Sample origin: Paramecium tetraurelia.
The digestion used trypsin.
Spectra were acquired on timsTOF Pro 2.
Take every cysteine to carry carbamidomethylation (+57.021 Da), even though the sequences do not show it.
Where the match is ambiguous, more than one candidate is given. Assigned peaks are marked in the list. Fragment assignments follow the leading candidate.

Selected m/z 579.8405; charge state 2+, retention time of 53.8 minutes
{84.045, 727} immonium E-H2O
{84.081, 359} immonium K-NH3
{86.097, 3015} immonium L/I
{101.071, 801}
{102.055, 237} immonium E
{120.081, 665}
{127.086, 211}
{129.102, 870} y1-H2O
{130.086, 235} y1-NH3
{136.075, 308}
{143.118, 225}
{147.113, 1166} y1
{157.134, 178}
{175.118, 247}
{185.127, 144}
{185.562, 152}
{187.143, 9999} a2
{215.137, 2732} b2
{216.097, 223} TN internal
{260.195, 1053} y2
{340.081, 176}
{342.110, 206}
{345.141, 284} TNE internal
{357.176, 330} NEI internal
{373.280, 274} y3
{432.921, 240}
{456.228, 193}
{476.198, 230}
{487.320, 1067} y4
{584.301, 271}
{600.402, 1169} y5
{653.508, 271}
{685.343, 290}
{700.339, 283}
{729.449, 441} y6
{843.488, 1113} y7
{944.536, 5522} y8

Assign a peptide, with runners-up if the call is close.
TLTNEINILK, probability 99%

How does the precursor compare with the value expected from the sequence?
Calc. m/z 579.8401, error +0.7 ppm.

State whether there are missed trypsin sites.
No.

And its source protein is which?
non-specific serine/threonine protein kinase (GSPATT00037143001, A0CC42), residues 57 to 66.

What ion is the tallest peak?
The ion a2 gives the peak at m/z 187.143; it corresponds to the first 2 residues (TL), charge 1+, minus CO.